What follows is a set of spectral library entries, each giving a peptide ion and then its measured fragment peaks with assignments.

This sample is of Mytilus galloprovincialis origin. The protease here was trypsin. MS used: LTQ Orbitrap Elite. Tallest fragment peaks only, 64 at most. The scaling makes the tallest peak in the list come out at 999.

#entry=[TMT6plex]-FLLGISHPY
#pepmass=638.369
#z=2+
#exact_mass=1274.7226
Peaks
(110.0711; 799) <imm(H)>
(120.0804; 16) <imm(F)>
(136.0757; 15) <imm(Y)>
(143.1178; 13)
(163.0980; 13)
(173.1493; 15)
(179.0927; 36)
(182.0814; 20) <y1>
(186.1529; 14)
(188.1594; 22)
(197.1031; 70) <internal-SH-CO>
(207.0880; 12) <internal-SH-H2O>
(208.0721; 12)
(225.0981; 38) <internal-SH>
(230.1699; 306) <whole tag>
(233.1282; 22)
(235.1187; 54) <internal-HP>
(248.1806; 33)
(251.2474; 149)
(253.2539; 130)
(255.2479; 133)
(255.2606; 118)
(257.2552; 137)
(259.2615; 117)
(259.2741; 114)
(261.2682; 130)
(279.1336; 530) <y2>
(284.1971; 11) <internal-LLG>
(349.2434; 143) <a1>
(351.3113; 14)
(376.2341; 11)
(376.2548; 12)
(377.2386; 398) <b1>
(380.1715; 33)
(398.1821; 30) <y3-H2O>
(416.1920; 10) <y3>
(462.3275; 108) <a2>
(490.3226; 484) <b2>
(575.4117; 49) <a3>
(603.4065; 336) <b3>
(616.4368; 17)
(641.3476; 15)
(659.4235; 33)
(660.4279; 999) <b4>
(745.5168; 190) <a5>
(772.5183; 26)
(773.5123; 298) <b5>
(816.5530; 34)
(832.5491; 63) <a6>
(842.5336; 150) <b6-H2O>
(860.5435; 189) <b6>
Probability: 0.99

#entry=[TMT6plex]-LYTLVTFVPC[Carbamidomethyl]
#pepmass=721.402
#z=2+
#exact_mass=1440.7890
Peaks
(120.0810; 359) <imm(F)>
(136.0755; 327) <imm(Y)>
(151.9500; 209)
(159.0917; 354)
(179.0483; 425) <y1>
(179.2289; 243)
(190.8197; 205)
(210.0076; 207)
(227.3286; 229)
(228.2906; 226)
(229.2756; 208)
(230.1701; 999) <whole tag>
(249.5385; 211)
(252.0416; 217)
(253.2539; 469)
(255.2609; 622)
(258.0057; 260)
(259.2616; 523)
(261.2681; 508)
(261.9691; 228)
(276.1014; 910) <y2>
(308.5317; 203)
(327.6430; 234)
(349.5724; 228)
(354.2355; 229)
(370.7180; 219)
(382.9897; 212)
(384.9617; 267)
(386.6171; 228)
(387.8524; 256)
(391.8613; 360)
(398.8018; 280)
(464.7186; 255)
(479.3290; 260)
(506.3161; 301) <b2>
(551.2578; 248)
(560.9298; 288)
(593.3396; 277)
(607.3614; 600) <b3>
(623.7549; 274)
(623.9735; 290)
(664.2164; 349)
(664.3340; 300)
(741.1235; 332)
(787.5216; 330)
(808.2509; 315)
(837.9397; 316)
(859.4785; 343)
(883.7612; 342)
(892.1122; 397)
(901.3906; 331)
(917.0148; 333)
(920.5704; 568) <b6>
(929.2896; 333)
(965.3378; 361)
(1031.9362; 357)
(1036.0625; 434)
(1115.0242; 408)
(1131.0736; 357)
(1144.8555; 367)
(1211.3049; 395)
(1312.2100; 456)
(1330.5647; 505)
(1399.7041; 426)
Probability: 0.98

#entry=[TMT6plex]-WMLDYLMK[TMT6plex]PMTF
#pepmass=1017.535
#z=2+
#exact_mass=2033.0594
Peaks
(136.0758; 36) <imm(Y)>
(159.0913; 28) <imm(W)>
(173.1494; 45)
(176.1598; 36)
(186.1530; 114)
(188.1596; 66)
(201.1057; 25)
(229.1671; 58)
(230.1700; 999) <whole tag>
(253.2411; 536)
(253.2544; 418)
(255.2485; 479)
(255.2607; 480)
(257.2547; 240)
(259.2615; 219)
(259.2741; 353)
(313.2424; 35)
(330.2706; 30)
(360.1575; 44) <internal-MLD>
(376.2757; 27)
(388.2550; 141) <a1>
(392.1825; 53) <internal-LDY>
(396.5030; 23)
(411.5453; 24)
(416.2488; 153) <b1>
(489.3031; 27)
(517.2993; 41)
(519.2926; 23) <a2>
(547.2889; 144) <b2>
(660.3732; 48) <b3>
(670.2346; 24)
(674.0416; 23)
(692.7600; 25)
(703.4126; 29)
(715.1890; 25)
(732.8513; 23)
(765.4462; 34)
(775.4009; 453) <b4>
(807.1803; 28)
(816.2439; 23)
(866.4823; 24)
(910.4684; 43) <a5>
(938.4672; 160) <b5>
(939.4534; 54)
(946.7056; 29)
(1009.9706; 30)
(1036.5195; 26)
(1051.5459; 129) <b6>
(1052.6891; 23)
(1063.5970; 26)
(1096.5996; 30) <y7>
(1167.9863; 27)
(1182.5925; 28) <b7>
(1189.5770; 30)
(1270.3071; 34)
(1325.7375; 33)
(1366.7507; 32)
(1375.0337; 31)
(1410.9087; 30)
(1508.1951; 37)
(1779.4912; 35)
(1882.8824; 36)
(1906.1117; 40)
(1926.6205; 39)
Probability: 0.99